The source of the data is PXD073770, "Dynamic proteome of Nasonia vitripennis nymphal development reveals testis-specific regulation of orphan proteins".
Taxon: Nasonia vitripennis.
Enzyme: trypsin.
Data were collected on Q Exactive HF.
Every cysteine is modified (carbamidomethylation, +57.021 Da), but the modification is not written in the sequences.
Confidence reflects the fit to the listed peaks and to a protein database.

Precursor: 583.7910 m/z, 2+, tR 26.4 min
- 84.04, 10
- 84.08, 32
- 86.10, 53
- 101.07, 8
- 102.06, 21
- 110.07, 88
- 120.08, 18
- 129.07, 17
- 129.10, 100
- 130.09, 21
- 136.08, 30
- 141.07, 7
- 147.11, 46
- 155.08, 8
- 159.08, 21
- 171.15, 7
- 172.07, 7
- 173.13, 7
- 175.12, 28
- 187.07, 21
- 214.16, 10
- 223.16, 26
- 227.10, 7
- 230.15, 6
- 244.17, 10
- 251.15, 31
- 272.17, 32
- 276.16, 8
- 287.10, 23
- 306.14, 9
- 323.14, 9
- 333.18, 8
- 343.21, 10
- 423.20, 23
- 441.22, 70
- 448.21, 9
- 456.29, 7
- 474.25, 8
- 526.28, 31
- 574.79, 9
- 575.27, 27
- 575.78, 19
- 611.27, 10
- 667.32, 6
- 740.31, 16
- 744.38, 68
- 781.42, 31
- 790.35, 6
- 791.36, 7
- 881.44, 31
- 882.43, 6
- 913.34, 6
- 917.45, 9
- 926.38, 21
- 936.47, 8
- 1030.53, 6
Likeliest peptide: DGLHCQLAPR
Estimated probability: 99%
Competing matches: -
Modified residues: only the fixed ones
Calculated monoisotopic mass: 1165.5662 Da
Precursor error: +1.0 ppm
Share of listed intensity explained: 48%
Bonds covered: 7 of 9
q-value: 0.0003
From protein: Heparan-alpha-glucosaminide N-acetyltransferase catalytic domain-containing protein (A0A7M7G2P9)
Protein positions: 98-107
Organism: Nasonia vitripennis
Fragment assignments:
* 110.07 = imm. H
* 441.22 = y7^2+
* 744.38 = y6
* 86.10 = imm. L/I
* 272.17 = y2
* 251.15 = int. LH
* 526.28 = y9^2+
* 881.44 = y7
* 175.12 = y1
* 575.27 = precursor-NH3^2+
* 223.16 = int. LH-CO
* 423.20 = b4
* 343.21 = y3
* 84.04 = imm. Q-NH3
* 448.21 = b8^2+
* 574.79 = precursor-H2O^2+
* 101.07 = imm. Q
* 456.29 = y4